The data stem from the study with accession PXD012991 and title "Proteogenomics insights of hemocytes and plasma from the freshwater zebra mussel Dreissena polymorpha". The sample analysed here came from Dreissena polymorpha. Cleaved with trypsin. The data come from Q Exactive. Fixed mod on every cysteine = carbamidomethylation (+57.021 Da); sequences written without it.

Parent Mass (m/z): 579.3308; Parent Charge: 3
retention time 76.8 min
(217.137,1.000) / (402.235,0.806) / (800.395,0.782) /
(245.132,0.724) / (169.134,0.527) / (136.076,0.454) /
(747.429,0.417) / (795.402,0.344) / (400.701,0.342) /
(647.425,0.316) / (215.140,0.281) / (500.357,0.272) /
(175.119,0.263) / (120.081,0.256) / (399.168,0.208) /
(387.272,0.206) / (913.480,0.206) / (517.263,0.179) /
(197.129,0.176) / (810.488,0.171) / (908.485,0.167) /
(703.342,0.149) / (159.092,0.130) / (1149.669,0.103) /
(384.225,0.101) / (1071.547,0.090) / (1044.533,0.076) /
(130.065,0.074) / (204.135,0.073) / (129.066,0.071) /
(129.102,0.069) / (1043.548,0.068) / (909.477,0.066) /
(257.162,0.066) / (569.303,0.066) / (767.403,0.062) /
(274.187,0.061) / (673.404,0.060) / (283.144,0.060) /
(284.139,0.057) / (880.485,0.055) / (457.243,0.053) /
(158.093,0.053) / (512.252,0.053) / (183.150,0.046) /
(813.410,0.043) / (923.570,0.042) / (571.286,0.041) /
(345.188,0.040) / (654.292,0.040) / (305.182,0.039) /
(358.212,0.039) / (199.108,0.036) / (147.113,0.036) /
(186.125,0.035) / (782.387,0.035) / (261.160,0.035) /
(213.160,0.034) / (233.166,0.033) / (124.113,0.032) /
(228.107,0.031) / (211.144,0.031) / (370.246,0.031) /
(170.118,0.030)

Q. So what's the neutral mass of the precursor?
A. Evaluating 3 × (m/z − 1.00728) gives 1734.971 Da.

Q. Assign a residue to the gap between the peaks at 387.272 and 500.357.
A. The spacing comes out at 113.085. That corresponds to leucine or isoleucine (L/I), residue mass 113.084.

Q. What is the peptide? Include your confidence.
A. EISTRPEIYFLLVR [0.99]

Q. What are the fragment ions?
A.
* 136.076 = imm(Y)
* 747.429 = y12++
* 795.402 = b7-H2O+
* 647.425 = y5+
* 215.140 = a2+
* 500.357 = y4+
* 175.119 = y1+
* 120.081 = imm(F)
* 387.272 = y3+
* 810.488 = y6+
* 908.485 = b8-H2O+
* 1149.669 = y9+
* 1071.547 = b9-H2O+
* 909.477 = b8-NH3+
* 257.162 = y2-NH3+
* 569.303 = b5-H2O+
* 274.187 = y2+
* 158.093 = y1-NH3+
* 813.410 = b7+
* 923.570 = y7+
* 345.188 = int. STR
* 370.246 = y3-NH3+

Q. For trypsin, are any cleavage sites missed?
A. Zero missed sites.

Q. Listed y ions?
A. y1, y2, y3, y4, y5, y6, y7, y9 and y12.

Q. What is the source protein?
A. Phosphoinositide phospholipase C (DPMN_018335, A0A9D4S899), residues 45 to 58.

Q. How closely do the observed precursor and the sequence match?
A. Computed m/z 579.3296, giving +2.1 ppm error.